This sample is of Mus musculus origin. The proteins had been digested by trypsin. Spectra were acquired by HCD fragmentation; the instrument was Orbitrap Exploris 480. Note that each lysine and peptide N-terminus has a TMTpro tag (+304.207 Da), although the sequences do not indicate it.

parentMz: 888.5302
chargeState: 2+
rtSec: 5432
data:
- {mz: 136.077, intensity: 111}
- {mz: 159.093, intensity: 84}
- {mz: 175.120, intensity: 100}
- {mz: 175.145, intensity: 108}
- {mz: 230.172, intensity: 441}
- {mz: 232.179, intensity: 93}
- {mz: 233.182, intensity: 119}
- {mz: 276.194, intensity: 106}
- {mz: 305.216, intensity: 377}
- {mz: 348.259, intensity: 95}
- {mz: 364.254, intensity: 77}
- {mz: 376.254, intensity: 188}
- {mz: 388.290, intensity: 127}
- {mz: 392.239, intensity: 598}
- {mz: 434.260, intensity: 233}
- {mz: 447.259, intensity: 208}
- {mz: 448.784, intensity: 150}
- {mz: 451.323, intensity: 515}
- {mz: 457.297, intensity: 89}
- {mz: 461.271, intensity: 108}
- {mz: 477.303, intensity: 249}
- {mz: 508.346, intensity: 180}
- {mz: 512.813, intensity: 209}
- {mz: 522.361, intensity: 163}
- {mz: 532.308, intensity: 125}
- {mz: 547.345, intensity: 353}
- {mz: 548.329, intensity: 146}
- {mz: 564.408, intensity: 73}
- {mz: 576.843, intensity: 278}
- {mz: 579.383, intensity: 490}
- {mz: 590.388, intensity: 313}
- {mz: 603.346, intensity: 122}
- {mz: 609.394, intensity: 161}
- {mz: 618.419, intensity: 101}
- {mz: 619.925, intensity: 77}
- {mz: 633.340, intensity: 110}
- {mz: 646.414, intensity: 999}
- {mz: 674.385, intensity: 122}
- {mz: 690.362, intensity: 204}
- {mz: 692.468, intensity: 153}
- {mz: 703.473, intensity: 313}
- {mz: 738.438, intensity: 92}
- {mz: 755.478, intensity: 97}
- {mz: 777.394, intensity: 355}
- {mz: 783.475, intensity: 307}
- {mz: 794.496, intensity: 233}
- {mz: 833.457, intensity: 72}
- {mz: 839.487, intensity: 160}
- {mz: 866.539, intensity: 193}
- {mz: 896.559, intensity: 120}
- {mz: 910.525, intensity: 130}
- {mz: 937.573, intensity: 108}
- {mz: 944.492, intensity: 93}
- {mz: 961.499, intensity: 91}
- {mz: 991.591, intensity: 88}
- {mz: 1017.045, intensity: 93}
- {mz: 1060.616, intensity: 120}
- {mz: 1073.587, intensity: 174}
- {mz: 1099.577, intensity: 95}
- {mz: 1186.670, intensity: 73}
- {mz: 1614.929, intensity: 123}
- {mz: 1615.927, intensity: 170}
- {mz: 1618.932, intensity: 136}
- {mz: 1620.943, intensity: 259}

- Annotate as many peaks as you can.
  451.32: y1, 508.35: y2, 609.39: y3, 738.44: y4, 839.49: y5, 910.53: y6, 1073.59: y7, 1186.67: y8, 376.25: b1, 477.30: b2, 590.39: b3, 703.47: b4, 866.54: b5, 937.57: b6, 348.26: a1, 136.08: Imm-Y, 305.22: tag ion

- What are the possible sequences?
  ATILYATETGK
Conf.: 0.99
Also possible: -

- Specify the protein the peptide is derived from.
  Nitric oxide synthase 1 (Nos1, Q9Z0J4), residues 755 to 765.